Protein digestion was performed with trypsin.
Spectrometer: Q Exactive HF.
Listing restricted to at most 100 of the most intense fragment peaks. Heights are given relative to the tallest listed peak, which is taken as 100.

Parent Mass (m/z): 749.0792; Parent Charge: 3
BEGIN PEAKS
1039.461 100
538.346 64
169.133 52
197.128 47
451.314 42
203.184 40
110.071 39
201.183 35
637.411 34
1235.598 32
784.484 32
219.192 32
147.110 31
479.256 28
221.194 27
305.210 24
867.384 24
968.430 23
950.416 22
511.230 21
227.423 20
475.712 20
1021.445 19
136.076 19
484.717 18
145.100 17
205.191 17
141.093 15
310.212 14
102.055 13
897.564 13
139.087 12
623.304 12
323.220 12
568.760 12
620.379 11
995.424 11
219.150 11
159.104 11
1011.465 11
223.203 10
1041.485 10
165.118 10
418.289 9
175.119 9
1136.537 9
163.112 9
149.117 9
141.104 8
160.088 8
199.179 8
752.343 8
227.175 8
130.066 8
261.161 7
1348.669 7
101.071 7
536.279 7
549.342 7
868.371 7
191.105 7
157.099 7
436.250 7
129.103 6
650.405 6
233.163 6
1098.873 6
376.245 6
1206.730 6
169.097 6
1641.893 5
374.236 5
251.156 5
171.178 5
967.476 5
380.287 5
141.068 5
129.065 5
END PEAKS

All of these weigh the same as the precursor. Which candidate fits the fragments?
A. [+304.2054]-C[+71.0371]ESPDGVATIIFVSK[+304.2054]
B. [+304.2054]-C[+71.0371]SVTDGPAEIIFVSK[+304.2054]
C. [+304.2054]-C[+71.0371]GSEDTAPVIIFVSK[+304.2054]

C - [+304.2054]-C[+71.0371]GSEDTAPVIIFVSK[+304.2054].

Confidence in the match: good
Ions assigned:
1039.461	b7
538.346	y2
451.314	y1
637.411	y3
1235.598	b9
784.484	y4
479.256	b1
305.210	intact tag
867.384	b5
968.430	b6
950.416	b6-H2O
1021.445	b7-H2O
310.212	y3-H2O 2+
102.055	E immonium
897.564	y5
623.304	b3
620.379	y3-NH3
1011.465	a7
1136.537	b8
752.343	b4
261.161	y2-NH3 2+
1348.669	b10
536.279	b2